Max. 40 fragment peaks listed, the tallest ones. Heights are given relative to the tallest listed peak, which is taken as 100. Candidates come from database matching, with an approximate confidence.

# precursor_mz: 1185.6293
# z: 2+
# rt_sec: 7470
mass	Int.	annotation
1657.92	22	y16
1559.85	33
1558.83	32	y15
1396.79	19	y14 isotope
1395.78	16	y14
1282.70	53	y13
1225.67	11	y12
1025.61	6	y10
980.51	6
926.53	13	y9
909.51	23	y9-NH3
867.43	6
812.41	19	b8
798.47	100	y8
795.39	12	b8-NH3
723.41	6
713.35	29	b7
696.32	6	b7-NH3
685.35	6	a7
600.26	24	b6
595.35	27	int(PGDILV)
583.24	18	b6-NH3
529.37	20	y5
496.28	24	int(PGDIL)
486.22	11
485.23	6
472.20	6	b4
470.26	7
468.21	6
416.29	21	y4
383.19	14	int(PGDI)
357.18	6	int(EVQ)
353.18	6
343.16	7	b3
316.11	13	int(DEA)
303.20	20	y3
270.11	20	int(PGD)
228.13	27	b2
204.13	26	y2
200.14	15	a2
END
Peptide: NLDEAGIVYIGAEVQPGDILVGK
Confidence in the match: high
Also possible: nothing close
Elemental formula: C106H172N26O35 | Calculated mass: 2369.2478 Da | Share of listed intensity explained: 88% | Bond coverage: 16 of 22 | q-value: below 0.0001 | Protein's organism: Ruegeria pomeroyi | Measured neutral mass: 2369.244 Da

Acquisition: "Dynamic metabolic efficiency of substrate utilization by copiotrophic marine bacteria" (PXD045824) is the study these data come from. Species listed for the study: Alteromonas macleodii and Ruegeria pomeroyi DSS-3. The sample: strain: DSS-3; material: cells; medium: acetate. The proteins underwent trypsin digestion. Acquired on Orbitrap Fusion.